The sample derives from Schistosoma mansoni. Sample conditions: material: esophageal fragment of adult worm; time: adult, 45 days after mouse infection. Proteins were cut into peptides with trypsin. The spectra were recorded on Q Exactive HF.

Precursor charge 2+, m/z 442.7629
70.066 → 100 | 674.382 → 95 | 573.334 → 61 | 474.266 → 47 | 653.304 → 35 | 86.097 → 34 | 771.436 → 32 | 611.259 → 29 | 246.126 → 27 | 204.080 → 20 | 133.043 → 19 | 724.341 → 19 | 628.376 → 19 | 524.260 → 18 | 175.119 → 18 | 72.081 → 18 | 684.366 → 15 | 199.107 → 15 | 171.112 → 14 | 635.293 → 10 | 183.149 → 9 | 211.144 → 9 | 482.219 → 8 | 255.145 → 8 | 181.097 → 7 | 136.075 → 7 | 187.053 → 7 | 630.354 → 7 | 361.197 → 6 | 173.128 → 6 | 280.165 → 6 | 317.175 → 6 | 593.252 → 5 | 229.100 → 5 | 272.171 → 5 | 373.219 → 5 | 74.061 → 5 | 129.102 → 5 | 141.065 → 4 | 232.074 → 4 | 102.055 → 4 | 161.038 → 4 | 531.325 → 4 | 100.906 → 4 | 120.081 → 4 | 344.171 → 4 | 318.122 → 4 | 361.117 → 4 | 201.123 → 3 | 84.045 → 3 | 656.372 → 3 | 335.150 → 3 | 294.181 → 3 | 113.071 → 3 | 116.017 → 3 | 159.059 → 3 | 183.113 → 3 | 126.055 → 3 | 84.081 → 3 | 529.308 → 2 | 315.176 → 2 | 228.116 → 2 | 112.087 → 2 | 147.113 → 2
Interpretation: LPTVTTPR, probability 99%
Theoretical neutral mass: 883.5127 Da; Error: -1.7 ppm; Share of listed intensity explained: 59%; Bonds covered: 7 of 7; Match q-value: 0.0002; Protein: Spectrin beta chain (A0A3Q0KNV9); Residues the ladder does not order: none
Peaks accounted for: y(1) +R (175.119) | y(2) +P (272.171) | y(3) +T (373.219) | y(4) +T (474.266) | y(5) +V (573.334) | y(6) +T (674.382) | y(7) +P (771.436) | b(2) +LP (211.144) | y(2)-NH3 (255.145) | y(6)-H2O (656.372) | b(3)-H2O (294.181) | a(2) (183.149) | internal PT-CO (171.112) | internal TV-CO (173.128) | internal PT-H2O (181.097) | internal TV-H2O (183.113) | internal PT (199.107) | internal TV (201.123) | Imm-P (70.066) | Imm-V (72.081) | Imm-T (74.061) | Imm-L/I (86.097) | Imm-R-NH3 (112.087)